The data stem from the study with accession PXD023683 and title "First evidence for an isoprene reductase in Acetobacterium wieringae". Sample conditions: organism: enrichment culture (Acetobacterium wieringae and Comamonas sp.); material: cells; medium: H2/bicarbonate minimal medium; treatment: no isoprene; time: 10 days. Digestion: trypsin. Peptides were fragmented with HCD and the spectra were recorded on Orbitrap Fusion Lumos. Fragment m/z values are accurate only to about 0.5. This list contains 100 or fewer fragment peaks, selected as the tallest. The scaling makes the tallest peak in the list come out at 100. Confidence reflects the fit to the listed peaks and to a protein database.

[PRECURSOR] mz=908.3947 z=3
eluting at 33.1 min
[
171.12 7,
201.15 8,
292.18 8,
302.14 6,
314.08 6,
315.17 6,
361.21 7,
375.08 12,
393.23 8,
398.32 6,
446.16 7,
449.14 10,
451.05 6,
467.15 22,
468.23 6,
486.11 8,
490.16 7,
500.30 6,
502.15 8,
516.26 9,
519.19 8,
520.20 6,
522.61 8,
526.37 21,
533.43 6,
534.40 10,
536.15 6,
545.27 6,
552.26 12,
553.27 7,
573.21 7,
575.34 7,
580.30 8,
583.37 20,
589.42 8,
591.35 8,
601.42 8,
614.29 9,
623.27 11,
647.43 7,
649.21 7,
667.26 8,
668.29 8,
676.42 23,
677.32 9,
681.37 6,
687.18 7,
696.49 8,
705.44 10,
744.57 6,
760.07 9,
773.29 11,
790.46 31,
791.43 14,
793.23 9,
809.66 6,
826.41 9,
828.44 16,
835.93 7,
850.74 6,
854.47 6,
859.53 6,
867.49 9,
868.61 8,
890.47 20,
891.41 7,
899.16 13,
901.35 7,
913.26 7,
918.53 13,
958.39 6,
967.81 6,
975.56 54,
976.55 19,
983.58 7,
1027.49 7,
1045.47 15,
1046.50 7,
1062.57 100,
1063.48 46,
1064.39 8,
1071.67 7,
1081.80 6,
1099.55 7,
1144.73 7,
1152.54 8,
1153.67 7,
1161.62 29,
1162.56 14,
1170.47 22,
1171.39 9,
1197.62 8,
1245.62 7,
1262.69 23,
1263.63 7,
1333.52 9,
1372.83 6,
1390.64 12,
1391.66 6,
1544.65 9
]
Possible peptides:
  MGYDISMDGEAYQTVSGQNSNNSVR	99%
PTMs: none | Formula: C110H171N33O44S2 | Theoretical neutral mass: 2722.1599 Da | Share of listed intensity explained: 50% | Bond coverage: 14 of 24 | Neutral mass: 2722.162 Da
Peak annotations:
171.12 b2-H2O+
361.21 y3+
449.14 b4-H2O+
467.15 b4+
468.23 b4+ isotope
580.30 b5+
589.42 y5+
676.42 y6+
677.32 y6+ isotope
790.46 y7+
791.43 y7+ isotope
918.53 y8+
975.56 y9+
976.55 y9+ isotope
1045.47 y10-NH3+
1046.50 y10-NH3+ isotope
1062.57 y10+
1063.48 y10+ isotope
1099.55 b10+
1152.54 b11-H2O+
1153.67 b11-H2O+ isotope
1161.62 y11+
1162.56 y11+ isotope
1170.47 b11+
1171.39 b11+ isotope
1245.62 y12-NH3+
1262.69 y12+
1263.63 y12+ isotope
1333.52 b12+
1390.64 y13+
1391.66 y13+ isotope
1544.65 b14-H2O+